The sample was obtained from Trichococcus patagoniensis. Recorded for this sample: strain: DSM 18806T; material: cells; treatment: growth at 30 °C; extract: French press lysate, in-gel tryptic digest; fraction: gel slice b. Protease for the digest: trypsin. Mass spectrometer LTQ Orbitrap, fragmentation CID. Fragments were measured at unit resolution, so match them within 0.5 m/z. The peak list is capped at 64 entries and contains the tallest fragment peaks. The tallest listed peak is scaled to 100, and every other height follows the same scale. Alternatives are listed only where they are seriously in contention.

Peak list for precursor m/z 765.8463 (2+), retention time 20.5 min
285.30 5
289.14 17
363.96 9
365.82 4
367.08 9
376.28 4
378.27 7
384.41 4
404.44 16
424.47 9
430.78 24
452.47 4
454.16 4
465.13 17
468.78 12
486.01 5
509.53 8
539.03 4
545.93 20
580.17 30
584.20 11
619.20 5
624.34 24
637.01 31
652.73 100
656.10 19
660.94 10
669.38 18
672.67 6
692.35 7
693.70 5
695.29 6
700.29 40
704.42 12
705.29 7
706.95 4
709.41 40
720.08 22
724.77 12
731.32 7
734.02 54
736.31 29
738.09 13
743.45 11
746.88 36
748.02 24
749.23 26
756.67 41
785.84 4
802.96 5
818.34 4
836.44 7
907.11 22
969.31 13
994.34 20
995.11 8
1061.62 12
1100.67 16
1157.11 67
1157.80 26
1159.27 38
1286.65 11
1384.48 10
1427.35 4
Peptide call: ILM(+15.99)GEM(+15.99)EADGGTFK, 99%
Formula: C64H103N15O24S2 | Monoisotopic mass: 1529.6742 Da | Precursor mass error: +2.5 ppm | Explained intensity: 33% | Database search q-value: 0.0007 | Organism: Trichococcus patagoniensis | Measured neutral mass: 1529.678 Da | Order not shown by the fragments: D9-F13
Peak assignments: 695.29 = y7 | 486.01 = y9^2 +M(+15.99)E | 1157.11 = y11 +GE | 652.73 = y12^2 +M(+15.99) | 709.41 = y13^2 +L | 430.78 = b4 | 706.95 = b6 +EM(+15.99) | 907.11 = b8 +EA | 1384.48 = b13 | 700.29 = y13-H2O^2 | 756.67 = parent-H2O^2